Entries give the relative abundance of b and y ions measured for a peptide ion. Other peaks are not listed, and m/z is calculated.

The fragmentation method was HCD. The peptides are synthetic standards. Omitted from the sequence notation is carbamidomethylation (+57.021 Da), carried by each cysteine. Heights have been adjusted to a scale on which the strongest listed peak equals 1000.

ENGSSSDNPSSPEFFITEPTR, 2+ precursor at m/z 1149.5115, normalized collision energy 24
175.119/32 y(1);
276.167/15 y(2);
373.219/565 y(3);
388.146/22 b(4);
502.262/187 y(4);
603.310/353 y(5);
677.237/112 b(7);
716.394/269 y(6);
754.375/61 y(13) 2+;
791.280/235 b(8);
811.396/14 y(14) 2+;
863.462/206 y(7);
888.333/15 b(9);
955.942/54 y(17) 2+;
975.365/68 b(10);
1010.531/111 y(8);
1027.969/106 y(19) 2+;
1062.397/185 b(11);
1139.573/38 y(9);
1236.626/1000 y(10);
1288.492/16 b(13);
1323.658/275 y(11);
1410.690/114 y(12);
1435.561/47 b(14);
1507.743/701 y(13);
1582.629/27 b(15);
1621.786/130 y(14);
1695.713/53 b(16);
1736.813/71 y(15);
1823.845/52 y(16);
1910.877/33 y(17);
1925.804/40 b(18)

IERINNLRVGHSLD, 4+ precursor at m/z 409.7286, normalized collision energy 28
134.045/278 y(1);
247.129/66 y(2);
434.918/290 b(11) 3+;
448.751/42 y(8) 2+;
463.928/227 b(12) 3+;
465.260/95 y(12) 3+;
508.274/1000 y(13) 3+;
512.319/56 b(4);
562.794/32 y(10) 2+;
583.344/195 b(10) 2+;
651.873/135 b(11) 2+;
695.389/82 b(12) 2+

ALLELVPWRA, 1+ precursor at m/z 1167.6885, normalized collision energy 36
185.128/339 b(2);
298.213/538 b(3);
427.255/897 b(4);
529.288/387 y(4);
540.339/269 b(5);
741.441/338 y(6);
1096.651/1000 y(9)

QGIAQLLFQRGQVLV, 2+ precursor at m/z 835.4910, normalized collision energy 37
118.086/18 y(1);
186.087/878 b(2);
231.170/154 y(2);
299.171/1000 b(3);
370.208/356 b(4);
498.267/85 b(5);
606.846/35 b(11) 2+;
611.351/55 b(6);
670.875/36 b(12) 2+;
671.420/186 y(6);
724.435/16 b(7);
776.952/27 b(14) 2+;
799.478/271 y(7);
946.547/724 y(8);
1059.631/861 y(9);
1155.663/100 b(10);
1172.715/607 y(10);
1212.685/41 b(11);
1300.774/385 y(11);
1340.743/40 b(12);
1371.811/536 y(12);
1439.812/15 b(13);
1484.895/52 y(13);
1541.916/38 y(14)

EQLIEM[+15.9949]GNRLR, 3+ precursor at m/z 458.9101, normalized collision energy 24
175.119/16 y(1);
258.108/64 b(2);
279.677/2 y(4) 2+;
288.203/5 y(2);
308.188/36 y(5) 2+;
371.193/9 b(3);
381.706/133 y(6) 2+;
446.227/1000 y(7) 2+;
502.769/832 y(8) 2+;
559.311/958 y(9) 2+;
623.340/25 y(10) 2+

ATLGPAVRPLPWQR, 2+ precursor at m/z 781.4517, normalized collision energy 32
173.092/167 b(2);
175.119/900 y(1);
303.178/95 y(2);
343.198/167 b(4);
440.250/27 b(5);
476.777/69 y(7) 2+;
489.257/28 y(3);
511.287/58 b(6);
586.310/318 y(4);
610.356/138 b(7);
610.357/138 y(10) 2+;
630.367/380 b(12) 2+;
638.867/206 y(11) 2+;
694.396/58 b(13) 2+;
695.409/150 y(12) 2+;
699.394/40 y(5);
745.933/55 y(13) 2+;
766.457/283 b(8);
796.446/1000 y(6);
976.594/386 b(10);
1259.726/531 b(12);
1387.784/399 b(13)

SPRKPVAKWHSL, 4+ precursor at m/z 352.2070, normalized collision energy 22
132.102/187 y(1);
219.134/318 y(2);
235.148/180 b(4) 2+;
283.674/68 b(5) 2+;
288.852/75 b(8) 3+;
313.180/596 y(8) 3+;
333.208/229 b(6) 2+;
368.727/130 b(7) 2+;
371.206/82 y(6) 2+;
396.565/908 b(10) 3+;
420.740/140 y(7) 2+;
425.575/1000 b(11) 3+;
432.774/112 b(8) 2+;
440.263/794 y(11) 3+;
469.266/661 y(8) 2+;
542.272/229 y(4);
741.404/104 y(6)

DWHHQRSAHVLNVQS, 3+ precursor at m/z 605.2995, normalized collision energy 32
106.050/75 y(1);
234.108/71 y(2);
302.114/12 b(2);
333.177/5 y(3);
439.172/101 b(3);
477.754/4 y(9) 2+;
509.734/25 b(8) 2+;
576.231/27 b(4);
578.263/645 b(9) 2+;
627.797/445 b(10) 2+;
684.339/312 b(11) 2+;
704.290/7 b(5);
741.361/1000 b(12) 2+;
790.895/230 b(13) 2+;
854.924/24 b(14) 2+;
860.391/13 b(6);
947.423/6 b(7);
1018.460/61 b(8);
1155.519/24 b(9);
1254.588/6 b(10)

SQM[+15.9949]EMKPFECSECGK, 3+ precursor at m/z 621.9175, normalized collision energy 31
147.113/169 y(1);
204.134/67 y(2);
216.098/695 b(2);
363.133/69 b(3);
364.165/242 y(3);
493.208/63 y(4);
557.221/182 y(9) 2+;
580.240/222 y(5);
686.788/174 y(11) 2+;
740.270/362 y(6);
751.310/174 y(12) 2+;
751.311/174 b(6);
824.827/845 y(13) 2+;
869.313/215 y(7);
1016.381/76 y(8);
1113.434/1000 y(9);
1241.529/55 y(10)

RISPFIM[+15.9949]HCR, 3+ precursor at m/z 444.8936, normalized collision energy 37
175.119/431 y(1);
179.116/24 b(3) 2+;
227.642/22 b(4) 2+;
236.608/163 y(3) 2+;
270.192/70 b(2);
335.150/254 y(2);
357.224/1000 b(3);
454.277/56 b(4);
472.209/421 y(3);
601.346/738 b(5);
619.244/105 y(4);
714.430/128 b(6);
732.328/22 y(5)

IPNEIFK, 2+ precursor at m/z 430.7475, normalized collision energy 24
147.113/997 y(1);
211.144/128 b(2);
294.181/1000 y(2);
407.265/324 y(3);
454.230/80 b(4);
567.314/522 b(5);
714.382/382 b(6)

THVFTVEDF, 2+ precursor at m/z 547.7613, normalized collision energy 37
166.086/1000 y(1);
239.114/987 b(2);
281.113/365 y(2);
293.653/9 b(5) 2+;
338.182/935 b(3);
410.156/6 y(3);
485.251/187 b(4);
586.298/196 b(5);
685.367/71 b(6);
814.409/21 b(7);
929.436/26 b(8)

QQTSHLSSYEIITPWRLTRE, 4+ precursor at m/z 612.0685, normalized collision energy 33
148.060/676 y(1);
435.209/87 b(8) 2+;
479.267/202 y(7) 2+;
518.293/76 y(4);
529.791/379 y(8) 2+;
586.333/1000 y(9) 2+;
642.875/909 y(10) 2+;
674.394/152 y(5);
694.346/70 b(12) 2+;
707.396/806 y(11) 2+;
788.928/280 y(12) 2+;
832.444/369 y(13) 2+;
875.960/595 y(14) 2+;
932.502/188 y(15) 2+